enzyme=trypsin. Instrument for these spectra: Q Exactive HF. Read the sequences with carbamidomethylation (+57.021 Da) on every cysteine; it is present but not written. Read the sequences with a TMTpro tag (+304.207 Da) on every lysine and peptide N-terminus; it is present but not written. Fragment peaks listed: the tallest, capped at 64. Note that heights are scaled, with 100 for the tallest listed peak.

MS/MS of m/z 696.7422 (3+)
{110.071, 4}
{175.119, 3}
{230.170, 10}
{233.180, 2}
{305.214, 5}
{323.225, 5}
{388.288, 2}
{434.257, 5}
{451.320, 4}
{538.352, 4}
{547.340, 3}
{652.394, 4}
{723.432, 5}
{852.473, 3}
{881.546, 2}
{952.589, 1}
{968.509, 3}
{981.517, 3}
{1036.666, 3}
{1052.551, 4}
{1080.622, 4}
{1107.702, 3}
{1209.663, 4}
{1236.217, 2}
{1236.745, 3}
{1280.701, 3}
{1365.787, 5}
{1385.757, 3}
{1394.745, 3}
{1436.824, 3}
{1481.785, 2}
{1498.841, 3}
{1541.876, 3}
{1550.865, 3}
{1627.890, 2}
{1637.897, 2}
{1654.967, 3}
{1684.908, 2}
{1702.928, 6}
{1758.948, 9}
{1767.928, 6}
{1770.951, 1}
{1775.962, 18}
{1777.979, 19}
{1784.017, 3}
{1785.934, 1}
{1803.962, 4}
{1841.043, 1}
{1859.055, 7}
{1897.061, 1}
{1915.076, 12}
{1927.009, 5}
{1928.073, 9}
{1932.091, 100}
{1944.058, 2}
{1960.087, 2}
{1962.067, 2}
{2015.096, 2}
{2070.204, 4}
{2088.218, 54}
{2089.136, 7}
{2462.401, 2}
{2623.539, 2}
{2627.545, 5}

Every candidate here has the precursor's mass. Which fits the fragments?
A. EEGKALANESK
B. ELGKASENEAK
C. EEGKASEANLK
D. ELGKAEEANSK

Option D. How many b and y ions does each candidate match? 8 for A, 10 for B, 4 for C and 18 for D.

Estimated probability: 0.99
Peak labels: tag ion at 305.214; b1 at 434.257; y1 at 451.320; y2 at 538.352; b2 at 547.340; y3 at 652.394; y4 at 723.432; y5 at 852.473; y6 at 981.517; b4 at 1036.666; y7 at 1052.551; b5 at 1107.702; b6 at 1236.745; b7 at 1365.787; b8 at 1436.824; y9 at 1541.876; b9 at 1550.865; b10 at 1637.897; y10 at 1654.967; prec at 2088.218